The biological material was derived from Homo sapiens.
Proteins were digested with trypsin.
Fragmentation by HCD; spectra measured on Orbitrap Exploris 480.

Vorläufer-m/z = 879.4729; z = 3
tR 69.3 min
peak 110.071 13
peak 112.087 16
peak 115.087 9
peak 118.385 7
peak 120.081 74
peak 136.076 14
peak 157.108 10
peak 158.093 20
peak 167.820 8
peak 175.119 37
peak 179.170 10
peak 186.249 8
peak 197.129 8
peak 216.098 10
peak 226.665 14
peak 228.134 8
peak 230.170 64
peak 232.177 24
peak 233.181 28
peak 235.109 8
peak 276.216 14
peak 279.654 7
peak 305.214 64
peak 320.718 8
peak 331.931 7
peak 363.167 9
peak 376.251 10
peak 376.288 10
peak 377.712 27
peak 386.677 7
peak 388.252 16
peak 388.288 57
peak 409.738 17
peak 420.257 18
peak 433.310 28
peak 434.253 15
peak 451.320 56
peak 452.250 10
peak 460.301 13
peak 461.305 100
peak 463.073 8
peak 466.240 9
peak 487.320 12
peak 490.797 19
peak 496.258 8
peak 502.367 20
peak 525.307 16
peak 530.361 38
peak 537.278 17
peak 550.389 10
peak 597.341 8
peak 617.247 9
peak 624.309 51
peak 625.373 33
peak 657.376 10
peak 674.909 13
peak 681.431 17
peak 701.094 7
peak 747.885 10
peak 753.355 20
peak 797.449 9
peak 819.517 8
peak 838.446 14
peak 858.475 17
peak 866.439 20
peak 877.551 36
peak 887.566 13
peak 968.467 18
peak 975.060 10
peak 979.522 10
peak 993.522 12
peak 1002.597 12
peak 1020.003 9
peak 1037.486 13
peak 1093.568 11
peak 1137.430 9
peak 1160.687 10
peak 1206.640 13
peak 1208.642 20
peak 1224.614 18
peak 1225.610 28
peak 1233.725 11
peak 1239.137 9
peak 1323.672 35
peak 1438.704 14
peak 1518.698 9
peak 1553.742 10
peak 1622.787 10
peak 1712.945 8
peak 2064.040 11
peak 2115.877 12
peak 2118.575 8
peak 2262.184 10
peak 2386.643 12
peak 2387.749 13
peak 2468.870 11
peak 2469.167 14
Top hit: [TMTpro]-M[Oxidation]VTK[TMTpro]NDVMNLLESAGFSR [99%]
Chemical formula: C101[13C]14H192N26[15N]4O35S2
Explained intensity: 28%
Cleavages seen: 12 of 17
Protein match: Structural maintenance of chromosomes protein 3 (SMC3, Q9UQE7)
Position in protein: 115-132
Measured neutral mass: 2635.397 Da
Residues the ladder does not order: V2-N5, G15-S17
Peak identities:
112.087 R-NH3 immonium
120.081 F immonium
157.108 y1-H2O
158.093 y1-NH3
175.119 y1
216.098 internal SAG
305.214 whole tag
363.167 internal SAGF
452.250 b1
466.240 y4
487.320 b2-CH4SO
537.278 y5
624.309 y6
657.376 b6 2+
753.355 y7
866.439 y8
979.522 y9
1093.568 y10
1224.614 y11
1323.672 y12
1438.704 y13